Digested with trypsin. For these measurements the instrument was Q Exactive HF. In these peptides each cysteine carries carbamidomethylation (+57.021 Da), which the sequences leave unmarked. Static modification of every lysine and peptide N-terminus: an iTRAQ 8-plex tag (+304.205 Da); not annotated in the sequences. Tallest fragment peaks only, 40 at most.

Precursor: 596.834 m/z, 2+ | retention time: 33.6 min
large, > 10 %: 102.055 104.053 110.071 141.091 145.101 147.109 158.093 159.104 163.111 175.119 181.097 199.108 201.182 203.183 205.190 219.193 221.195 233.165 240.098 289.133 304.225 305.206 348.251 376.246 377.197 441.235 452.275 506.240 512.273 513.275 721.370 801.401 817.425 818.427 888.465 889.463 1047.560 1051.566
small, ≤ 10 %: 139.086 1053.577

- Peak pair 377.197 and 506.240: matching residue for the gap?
  The residue matching the gap of 129.043 is glutamate (E), residue mass 129.043.

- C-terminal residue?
  Arginine, i.e. R.

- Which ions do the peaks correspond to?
  175.119 y1, 377.197 y3, 506.240 y4, 817.425 y7, 376.246 b1, 158.093 y1-NH3, 289.133 y2-NH3, 348.251 a1, 441.235 int. PTLE, 512.273 int. PTLEA, 102.055 Imm-E, 104.053 Imm-M

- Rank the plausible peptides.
  APTLEAMR (0.98)

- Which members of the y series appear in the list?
  y1, y3, y4 and y7.

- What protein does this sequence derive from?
  Mitogen-activated protein kinase (MAPK3, A0A452EU65), residues 110 to 117; the same sequence is also encoded elsewhere (other genes: 4).

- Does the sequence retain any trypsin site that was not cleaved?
  None were missed.

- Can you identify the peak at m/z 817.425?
  The signal at m/z 817.425 corresponds to y7, namely the last 7 residues (PTLEAMR), charge 1+.